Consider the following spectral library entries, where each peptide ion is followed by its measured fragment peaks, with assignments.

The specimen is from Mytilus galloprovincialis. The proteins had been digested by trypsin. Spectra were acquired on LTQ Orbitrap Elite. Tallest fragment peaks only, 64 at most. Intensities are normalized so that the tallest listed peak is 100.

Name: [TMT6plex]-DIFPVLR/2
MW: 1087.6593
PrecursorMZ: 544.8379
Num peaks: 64
110.071 4
112.087 3 immonium R-NH3
116.071 4
120.081 22 immonium F
136.076 3
156.113 5
158.045 4
158.093 6 y1-NH3
169.134 15 internal PV-CO
175.119 51 y1
188.160 3
197.129 17 internal PV
230.171 19 tag ion
245.128 3 internal FP
251.248 49
253.254 46
255.248 23
255.261 56
257.255 37
259.262 17
259.275 62
261.159 5 internal IF
271.177 16 y2-NH3
273.212 9
288.203 6 y2
308.808 3
310.213 4 internal PVL
316.202 3 y5²⁺
338.145 4
344.196 3 internal FPV
345.197 32 b1
380.141 3
387.283 3
415.546 3
430.286 17 a2
435.918 3
458.281 48 b2
467.299 15 y4-NH3
484.325 11 y4
577.354 14 a3
594.828 4
605.350 100 b3
631.393 10 y5
643.958 3
669.925 3
693.701 4
700.362 3
702.399 9 b4
722.366 4
744.476 41 y6
759.405 5
773.477 6 a5
801.471 5 b5
855.516 4
860.504 4
888.553 3
894.180 4
930.538 9
931.538 41
934.551 20
969.953 4
980.320 5
1011.530 5
1043.906 4
Reliability: almost certain